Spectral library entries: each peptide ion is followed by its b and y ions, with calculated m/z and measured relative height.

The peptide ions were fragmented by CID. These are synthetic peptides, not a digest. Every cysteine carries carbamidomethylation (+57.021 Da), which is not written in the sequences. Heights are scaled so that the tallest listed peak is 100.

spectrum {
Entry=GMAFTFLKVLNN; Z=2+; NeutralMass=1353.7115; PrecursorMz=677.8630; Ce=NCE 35
MZ	Abundance [%]	Ion
247.10	21	y2
260.11	6	b3
360.19	11	y3
407.17	5	b4
459.26	10	y4
498.27	1	b9++
508.22	10	b5
548.31	5	y9++
554.81	5	b10++
583.83	6	y10++
587.35	30	y5
611.84	32	b11++
649.35	7	y11++
655.29	22	b6
700.44	25	y6
768.37	27	b7
847.50	22	y7
896.47	15	b8
948.55	21	y8
995.54	36	b9
1095.62	7	y9
1108.62	100	b10
1166.66	2	y10
1222.67	9	b11
}

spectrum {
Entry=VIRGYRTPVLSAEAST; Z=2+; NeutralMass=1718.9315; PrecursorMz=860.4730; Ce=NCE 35
MZ	Abundance [%]	Ion
369.26	35	b3
426.28	10	b4
521.81	15	b9++
565.25	10	y6
578.35	30	b10++
589.35	25	b5
621.87	40	b11++
647.84	5	y12++
657.39	5	b12++
678.33	20	y7
721.91	60	b13++
745.45	60	b6
754.40	30	y14++
757.43	20	b14++
800.94	25	b15++
810.94	40	y15++
846.49	5	b7
874.45	15	y9
975.50	10	y10
1042.62	10	b9
1131.60	20	y11
1294.66	15	y12
1351.69	100	y13
1513.85	5	b14
}

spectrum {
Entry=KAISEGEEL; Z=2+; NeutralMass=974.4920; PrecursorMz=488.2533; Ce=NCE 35
MZ	Abundance [%]	Ion
200.14	2	b2
261.14	11	y2
313.22	39	b3
358.18	3	b7++
390.19	2	y3
400.26	10	b4
422.71	71	b8++
447.21	13	y4
529.30	20	b5
576.25	6	y5
586.32	4	b6
663.28	45	y6
715.36	45	b7
776.37	5	y7
844.40	100	b8
}